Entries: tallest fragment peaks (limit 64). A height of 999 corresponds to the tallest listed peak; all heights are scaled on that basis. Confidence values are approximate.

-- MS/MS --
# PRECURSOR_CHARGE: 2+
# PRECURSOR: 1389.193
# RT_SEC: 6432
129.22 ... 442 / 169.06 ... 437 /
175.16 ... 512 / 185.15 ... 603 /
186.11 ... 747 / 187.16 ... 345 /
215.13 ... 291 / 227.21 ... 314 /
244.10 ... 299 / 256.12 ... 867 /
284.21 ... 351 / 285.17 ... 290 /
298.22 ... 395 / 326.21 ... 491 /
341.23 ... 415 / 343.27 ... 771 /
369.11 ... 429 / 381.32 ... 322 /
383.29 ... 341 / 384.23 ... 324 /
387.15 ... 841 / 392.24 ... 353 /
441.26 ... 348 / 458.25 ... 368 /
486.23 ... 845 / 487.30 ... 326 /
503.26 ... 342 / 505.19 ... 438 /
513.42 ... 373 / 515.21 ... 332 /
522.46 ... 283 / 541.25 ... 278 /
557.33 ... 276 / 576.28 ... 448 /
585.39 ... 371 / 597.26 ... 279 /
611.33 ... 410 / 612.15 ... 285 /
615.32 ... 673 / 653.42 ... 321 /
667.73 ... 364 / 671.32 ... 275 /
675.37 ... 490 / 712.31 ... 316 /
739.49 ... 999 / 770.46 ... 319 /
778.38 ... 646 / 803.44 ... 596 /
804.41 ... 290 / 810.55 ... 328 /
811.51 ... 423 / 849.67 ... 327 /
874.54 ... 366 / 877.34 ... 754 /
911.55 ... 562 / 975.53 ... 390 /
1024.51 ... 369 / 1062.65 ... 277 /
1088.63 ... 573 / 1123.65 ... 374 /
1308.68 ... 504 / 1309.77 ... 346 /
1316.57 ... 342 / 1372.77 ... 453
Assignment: ANVPASMVEYVIMGQVLTAGAGQM(+15.99)PAR
Confidence: 99%
Mods: oxidation on M24
Elemental formula: C119H197N33O37S3
Explained intensity: 24%
Bond coverage: 13 of 26
Species: Mycolicibacterium smegmatis
Observed mass: 2776.371 Da
Matched peaks:
* 343.27 = y3
* 186.11 = b2
* 803.44 = y8
* 1088.63 = y11
* 175.16 = y1
* 675.37 = y6
* 1372.77 = y14
* 975.53 = y10
* 874.54 = y9
* 770.46 = b8
* 285.17 = b3
* 804.41 = y8 M+1
* 522.46 = b6-H2O
* 1062.65 = b10
* 671.32 = b7

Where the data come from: Species sampled: Mycolicibacterium smegmatis. Experimental condition: material: whole cells; medium: Middlebrook 7H9; time: mid-exponential phase (OD600 0.8); genotype: wild type. Protein cleavage by trypsin. Spectra were acquired on Orbitrap Fusion. The fragment scans are low resolution (about ±0.5 m/z).